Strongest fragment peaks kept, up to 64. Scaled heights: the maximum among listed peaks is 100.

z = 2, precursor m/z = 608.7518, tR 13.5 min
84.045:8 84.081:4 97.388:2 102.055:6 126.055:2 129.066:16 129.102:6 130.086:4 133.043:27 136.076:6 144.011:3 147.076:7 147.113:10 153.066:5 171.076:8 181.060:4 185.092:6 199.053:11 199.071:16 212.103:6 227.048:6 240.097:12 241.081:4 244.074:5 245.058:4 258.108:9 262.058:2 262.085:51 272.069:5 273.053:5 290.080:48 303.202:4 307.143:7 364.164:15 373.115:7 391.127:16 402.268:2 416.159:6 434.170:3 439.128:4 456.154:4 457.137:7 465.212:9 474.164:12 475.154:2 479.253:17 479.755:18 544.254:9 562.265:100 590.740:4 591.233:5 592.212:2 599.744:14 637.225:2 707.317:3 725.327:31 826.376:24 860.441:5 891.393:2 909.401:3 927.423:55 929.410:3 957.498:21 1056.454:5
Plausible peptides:
#1 C(+57.02)ETTYPTGC(+57.02)K: 99%
PTMs: carbamidomethylation on C1 and carbamidomethylation on C9
Monoisotopic mass: 1215.4900 Da
Precursor mass error: -0.8 ppm
Taxon: Nezara viridula
Peaks accounted for:
mz,ion
84.045,E-H2O immonium
84.081,K-NH3 immonium
102.055,E immonium
129.102,y1-H2O
130.086,y1-NH3
133.043,a1
136.076,Y immonium
147.113,y1
262.085,a2
272.069,b2-H2O
290.080,b2
307.143,y2
364.164,y3
373.115,b3-H2O
391.127,b3
416.159,int. PTGC(+57.02)
465.212,y4
474.164,b4-H2O
544.254,y5-H2O
562.265,y5
599.744,p-H2O²⁺
637.225,b5-H2O
707.317,y6-H2O
725.327,y6
826.376,y7
927.423,y8
Probably mixed in: EQPSQNEVGVK, 2+, precursor 607.80. Ions: b2 258.108, y3 303.202, y4 402.268, y8 860.441, y9 957.498

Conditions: organism=Nezara viridula. Conditions of this sample: material: salivary glands; sex and stage: mature female; extract: soluble protein extract, trypsin digest. Proteins were cut into peptides with trypsin. The instrument in this experiment was Q Exactive Plus.